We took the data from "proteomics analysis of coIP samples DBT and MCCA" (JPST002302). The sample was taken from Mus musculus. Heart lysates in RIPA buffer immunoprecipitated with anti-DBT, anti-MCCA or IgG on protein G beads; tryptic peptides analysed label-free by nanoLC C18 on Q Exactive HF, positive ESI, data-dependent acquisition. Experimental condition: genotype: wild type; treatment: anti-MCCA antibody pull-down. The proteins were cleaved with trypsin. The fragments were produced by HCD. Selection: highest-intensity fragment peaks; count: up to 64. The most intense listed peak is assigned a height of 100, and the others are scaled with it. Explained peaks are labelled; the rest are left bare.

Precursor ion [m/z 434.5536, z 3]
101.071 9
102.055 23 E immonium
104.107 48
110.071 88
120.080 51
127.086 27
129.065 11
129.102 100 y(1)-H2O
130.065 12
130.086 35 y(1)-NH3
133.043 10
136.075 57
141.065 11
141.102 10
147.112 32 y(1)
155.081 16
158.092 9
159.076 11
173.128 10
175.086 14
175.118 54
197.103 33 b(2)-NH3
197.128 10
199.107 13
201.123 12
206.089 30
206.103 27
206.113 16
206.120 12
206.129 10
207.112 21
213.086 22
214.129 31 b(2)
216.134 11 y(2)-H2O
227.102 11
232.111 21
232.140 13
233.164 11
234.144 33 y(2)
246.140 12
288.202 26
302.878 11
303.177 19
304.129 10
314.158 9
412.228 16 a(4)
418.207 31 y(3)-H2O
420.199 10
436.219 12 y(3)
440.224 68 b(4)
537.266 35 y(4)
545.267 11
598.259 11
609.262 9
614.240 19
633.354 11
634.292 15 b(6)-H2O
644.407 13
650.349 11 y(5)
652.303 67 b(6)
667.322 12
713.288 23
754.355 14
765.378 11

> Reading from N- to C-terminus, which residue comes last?
K = lysine.

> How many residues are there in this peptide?
The peptide is 11 residues long.

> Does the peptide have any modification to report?
Yes, specifically oxidation on W9.

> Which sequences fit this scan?
GRPEPDITW(ox)SK (0.90)

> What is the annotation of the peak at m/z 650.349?
m/z 650.349 corresponds to y(5), i.e. the last 5 residues (ITWSK), charge 1+.

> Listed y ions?
y1, y2, y3, y4 and y5.